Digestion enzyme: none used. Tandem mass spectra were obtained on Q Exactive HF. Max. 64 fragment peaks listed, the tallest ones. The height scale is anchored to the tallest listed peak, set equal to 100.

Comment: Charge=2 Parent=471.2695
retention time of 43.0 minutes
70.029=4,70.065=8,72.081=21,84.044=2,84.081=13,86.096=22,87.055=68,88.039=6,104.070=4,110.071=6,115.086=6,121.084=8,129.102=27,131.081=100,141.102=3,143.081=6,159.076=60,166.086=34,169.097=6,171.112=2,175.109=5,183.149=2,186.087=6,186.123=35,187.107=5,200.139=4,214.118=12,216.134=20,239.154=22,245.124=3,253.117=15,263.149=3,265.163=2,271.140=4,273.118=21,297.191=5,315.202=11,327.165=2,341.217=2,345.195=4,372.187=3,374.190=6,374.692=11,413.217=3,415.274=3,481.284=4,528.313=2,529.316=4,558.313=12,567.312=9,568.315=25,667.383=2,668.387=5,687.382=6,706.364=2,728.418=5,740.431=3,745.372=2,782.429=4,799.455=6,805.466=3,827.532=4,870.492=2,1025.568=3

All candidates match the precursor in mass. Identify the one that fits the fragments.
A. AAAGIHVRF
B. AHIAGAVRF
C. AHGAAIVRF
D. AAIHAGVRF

Candidate A.

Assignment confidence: firm
Peak annotations:
166.086: y1
558.313: y4
728.418: y6
799.455: y7
870.492: y8
143.081: b2
214.118: b3
271.140: b4
782.429: y7-NH3
115.086: a2
186.123: a3
72.081: imm V
86.096: imm L/I
110.071: imm H